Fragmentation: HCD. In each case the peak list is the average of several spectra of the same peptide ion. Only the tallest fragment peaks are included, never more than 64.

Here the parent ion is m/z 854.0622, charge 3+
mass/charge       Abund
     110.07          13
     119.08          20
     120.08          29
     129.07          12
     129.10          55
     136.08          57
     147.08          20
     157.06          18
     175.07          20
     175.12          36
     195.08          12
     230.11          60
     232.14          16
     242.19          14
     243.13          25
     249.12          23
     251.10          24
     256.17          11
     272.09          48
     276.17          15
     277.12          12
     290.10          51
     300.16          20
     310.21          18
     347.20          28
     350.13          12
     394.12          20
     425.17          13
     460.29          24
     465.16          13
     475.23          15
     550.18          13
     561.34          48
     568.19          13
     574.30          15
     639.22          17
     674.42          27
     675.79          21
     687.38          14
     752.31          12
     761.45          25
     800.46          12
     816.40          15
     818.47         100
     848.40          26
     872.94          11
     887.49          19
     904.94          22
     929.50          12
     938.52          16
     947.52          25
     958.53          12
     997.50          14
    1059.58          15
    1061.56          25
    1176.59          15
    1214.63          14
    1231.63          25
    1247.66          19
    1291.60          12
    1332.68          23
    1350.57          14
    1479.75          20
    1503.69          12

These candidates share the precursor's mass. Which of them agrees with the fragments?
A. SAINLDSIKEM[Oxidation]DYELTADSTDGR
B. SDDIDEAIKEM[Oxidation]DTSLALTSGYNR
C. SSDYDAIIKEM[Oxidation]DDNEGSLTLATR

It is C, SSDYDAIIKEM[Oxidation]DDNEGSLTLATR.

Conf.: firm, 99%
What each peak is: 175.12 y1 | 276.17 y2 | 347.20 y3 | 460.29 y4 | 561.34 y5 | 674.42 y6 | 761.45 y7 | 818.47 y8 | 947.52 y9 | 1061.56 y10 | 1176.59 y11 | 848.40 y15^2 | 904.94 y16^2 | 175.07 b2 | 290.10 b3 | 568.19 b5 | 639.22 b6 | 752.31 b7 | 800.46 y8-H2O | 929.50 y9-H2O | 1503.69 y14-CH4SO | 816.40 y15-CH4SO^2 | 872.94 y16-CH4SO^2 | 157.06 b2-H2O | 272.09 b3-H2O | 550.18 b5-H2O | 147.08 a2 | 242.19 int. IK | 300.16 int. DAI | 350.13 int. YDA | 394.12 int. DYD | 465.16 int. DYDA | 136.08 imm Y